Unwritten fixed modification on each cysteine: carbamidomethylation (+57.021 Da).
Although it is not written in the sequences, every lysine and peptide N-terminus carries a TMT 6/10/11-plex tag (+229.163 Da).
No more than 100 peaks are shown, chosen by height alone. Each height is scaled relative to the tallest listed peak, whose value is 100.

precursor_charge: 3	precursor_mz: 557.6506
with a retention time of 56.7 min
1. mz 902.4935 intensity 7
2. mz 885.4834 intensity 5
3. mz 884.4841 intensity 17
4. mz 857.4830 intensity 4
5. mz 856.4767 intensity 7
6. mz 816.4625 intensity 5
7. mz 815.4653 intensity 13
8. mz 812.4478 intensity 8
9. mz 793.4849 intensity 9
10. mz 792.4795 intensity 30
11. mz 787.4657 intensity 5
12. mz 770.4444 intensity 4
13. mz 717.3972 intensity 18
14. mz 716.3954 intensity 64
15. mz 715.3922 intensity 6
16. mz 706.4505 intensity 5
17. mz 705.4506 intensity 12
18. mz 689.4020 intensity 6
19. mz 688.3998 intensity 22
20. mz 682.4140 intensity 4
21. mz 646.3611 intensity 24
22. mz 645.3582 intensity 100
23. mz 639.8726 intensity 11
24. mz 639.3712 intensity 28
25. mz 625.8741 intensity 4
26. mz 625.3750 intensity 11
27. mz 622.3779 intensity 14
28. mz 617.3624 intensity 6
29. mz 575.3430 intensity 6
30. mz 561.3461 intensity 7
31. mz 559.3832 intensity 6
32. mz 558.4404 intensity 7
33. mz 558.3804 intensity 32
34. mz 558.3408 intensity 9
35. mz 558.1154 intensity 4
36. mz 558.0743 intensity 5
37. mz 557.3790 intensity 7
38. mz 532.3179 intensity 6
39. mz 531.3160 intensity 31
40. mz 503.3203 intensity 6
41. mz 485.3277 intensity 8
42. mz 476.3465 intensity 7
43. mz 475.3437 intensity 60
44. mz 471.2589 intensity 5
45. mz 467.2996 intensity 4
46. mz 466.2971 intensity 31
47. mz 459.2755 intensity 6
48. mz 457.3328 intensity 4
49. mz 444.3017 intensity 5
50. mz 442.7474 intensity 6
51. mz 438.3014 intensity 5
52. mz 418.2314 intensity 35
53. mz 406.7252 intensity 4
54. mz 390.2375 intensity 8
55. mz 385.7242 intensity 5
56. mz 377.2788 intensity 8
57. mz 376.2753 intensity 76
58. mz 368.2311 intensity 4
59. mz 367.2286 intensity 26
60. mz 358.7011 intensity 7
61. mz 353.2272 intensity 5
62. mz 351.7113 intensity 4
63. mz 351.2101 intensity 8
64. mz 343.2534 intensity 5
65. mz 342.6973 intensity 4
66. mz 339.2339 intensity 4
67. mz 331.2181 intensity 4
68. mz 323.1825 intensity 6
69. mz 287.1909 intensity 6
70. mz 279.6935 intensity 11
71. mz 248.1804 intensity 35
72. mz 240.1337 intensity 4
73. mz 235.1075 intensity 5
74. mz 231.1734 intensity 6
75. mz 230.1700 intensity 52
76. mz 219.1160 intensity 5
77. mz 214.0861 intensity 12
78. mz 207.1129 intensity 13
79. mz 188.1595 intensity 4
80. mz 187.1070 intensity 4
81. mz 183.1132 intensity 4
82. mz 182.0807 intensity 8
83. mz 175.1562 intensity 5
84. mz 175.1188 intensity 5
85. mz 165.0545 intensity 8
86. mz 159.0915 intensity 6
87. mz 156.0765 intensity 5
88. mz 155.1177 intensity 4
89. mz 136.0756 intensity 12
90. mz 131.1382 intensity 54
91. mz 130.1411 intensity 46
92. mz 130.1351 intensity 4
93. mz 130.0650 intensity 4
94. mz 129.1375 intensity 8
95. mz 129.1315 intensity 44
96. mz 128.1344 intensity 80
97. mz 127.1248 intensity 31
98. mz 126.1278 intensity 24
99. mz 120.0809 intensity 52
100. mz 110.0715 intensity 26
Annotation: y(1) (376.2753), y(2) (475.3437), y(3) (622.3779), y(5) (856.4767), b(1) (287.1909), b(2) (418.2314), b(3) (531.3160), b(4) (645.3582), b(5) (716.3954), b(6) (815.4653), b(7) (902.4935), y(2)-H2O (457.3328), y(3)-CH4SO (558.3804), y(4)-CH4SO (705.4506), y(5)-CH4SO (792.4795), b(7)-H2O (884.4841), a(2) (390.2375), a(3) (503.3203), a(4) (617.3624), a(5) (688.3998), a(6) (787.4657), internal VS (187.1070), internal SF-CO (207.1129), internal SF (235.1075), imm F (120.0809), intact tag (230.1700), tag reporter (126.1278), tag reporter (127.1248), tag reporter (128.1344), tag reporter (129.1315), tag reporter (129.1375), tag reporter (130.1351), tag reporter (130.1411), tag reporter (131.1382), intact tag isotope (231.1734), y(1) isotope (377.2788), y(2) isotope (476.3465), b(3) isotope (532.3179), y(3)-CH4SO isotope (559.3832), b(4) isotope (646.3611), a(5) isotope (689.4020), y(4)-CH4SO isotope (706.4505), b(5) isotope (717.3972), y(5)-CH4SO isotope (793.4849), b(6) isotope (816.4625), y(5) isotope (857.4830), b(7)-H2O isotope (885.4834)
Rank 1: GMINAVSFM(ox)VK, 99%
Modified residues: oxidation on M9
Elemental formula: C69[13C]8H129N15[15N]2O19S2
Theoretical neutral mass: 1669.9301 Da
Intensity explained: 71%
Precursor neutral mass: 1669.930 Da
Order not fixed by the main ion series: none

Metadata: Peptides were generated by digestion with trypsin.